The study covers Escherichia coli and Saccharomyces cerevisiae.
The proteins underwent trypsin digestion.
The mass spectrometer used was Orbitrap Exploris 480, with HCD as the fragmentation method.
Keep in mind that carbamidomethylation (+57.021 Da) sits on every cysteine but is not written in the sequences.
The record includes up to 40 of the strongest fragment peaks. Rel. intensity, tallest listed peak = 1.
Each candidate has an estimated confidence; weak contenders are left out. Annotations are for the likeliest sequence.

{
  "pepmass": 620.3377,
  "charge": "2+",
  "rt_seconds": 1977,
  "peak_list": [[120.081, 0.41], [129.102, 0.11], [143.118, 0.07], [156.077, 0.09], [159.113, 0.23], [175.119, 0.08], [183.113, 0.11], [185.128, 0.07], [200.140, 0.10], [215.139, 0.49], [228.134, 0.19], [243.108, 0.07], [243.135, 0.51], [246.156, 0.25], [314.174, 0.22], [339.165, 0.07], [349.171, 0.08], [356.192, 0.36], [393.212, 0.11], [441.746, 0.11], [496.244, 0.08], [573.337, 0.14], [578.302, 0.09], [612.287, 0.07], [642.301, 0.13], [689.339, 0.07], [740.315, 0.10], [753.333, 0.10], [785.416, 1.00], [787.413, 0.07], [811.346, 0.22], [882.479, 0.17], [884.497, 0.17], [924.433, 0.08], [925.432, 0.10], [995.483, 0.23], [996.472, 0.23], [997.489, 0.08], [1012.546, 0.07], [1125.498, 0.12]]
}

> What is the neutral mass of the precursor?
That works out to 1238.661 Da: (m/z − 1.00728) × 2.

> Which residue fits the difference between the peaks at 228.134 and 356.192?
Observed 128.058, residue mass 128.059, matched to glutamine (Q).

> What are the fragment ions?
[(175.119, "y1 +R"), (246.156, "y2 +A"), (573.337, "y5 +VID"), (785.416, "y7 +PD"), (393.212, "y7++"), (1012.546, "y9 +QV"), (228.134, "b2 +LN"), (356.192, "b3 +Q"), (339.165, "b3-NH3"), (200.140, "a2")]

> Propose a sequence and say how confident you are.
LNQVPDVIDAR
Est. probability: 99%
Apparently also in the isolation window: IEALAEDFSDK (2+, m/z 619.30): b2 243.135, b3 314.174, y3 349.171, y4 496.244, y6 740.315, y7 811.346, y8 924.433